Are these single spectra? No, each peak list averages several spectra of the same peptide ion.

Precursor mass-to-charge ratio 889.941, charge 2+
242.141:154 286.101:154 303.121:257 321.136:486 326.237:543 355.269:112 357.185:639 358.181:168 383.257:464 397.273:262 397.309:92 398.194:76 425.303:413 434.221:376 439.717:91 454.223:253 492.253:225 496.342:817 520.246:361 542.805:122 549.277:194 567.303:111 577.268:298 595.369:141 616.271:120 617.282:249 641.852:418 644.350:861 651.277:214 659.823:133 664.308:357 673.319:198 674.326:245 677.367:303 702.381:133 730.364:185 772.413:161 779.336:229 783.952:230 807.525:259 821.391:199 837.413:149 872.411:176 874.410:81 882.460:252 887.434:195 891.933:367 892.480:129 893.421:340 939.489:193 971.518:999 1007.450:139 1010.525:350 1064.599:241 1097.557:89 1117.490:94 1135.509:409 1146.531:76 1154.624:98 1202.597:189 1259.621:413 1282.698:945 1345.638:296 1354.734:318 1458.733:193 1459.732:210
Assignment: GWLYGPFADQPIIQSS, 99%
Chemical formula: C84H119N19O24
Calculated mass: 1777.8675 Da
Share of listed intensity explained: 37%
Order taken from the database: G1-L3, P11-I12, Q14-S16
Fragment ions:
y3: 321.136
y4: 434.221
y6: 644.350
y7: 772.413
y8: 887.434
y11: 1202.597
y12: 1259.621
b3: 357.185
b4: 520.246
b5: 577.268
b6: 674.326
b7: 821.391
b9: 1007.450
b10: 1135.509
b12: 1345.638
b13: 1458.733
y3-H2O: 303.121
b8-H2O: 874.410
b10-H2O: 1117.490
a4: 492.253
a5: 549.277
internal DQPI: 454.223
b13 isotope: 1459.732

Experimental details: Origin (species): Zea mays. Fragmentation was done with CID.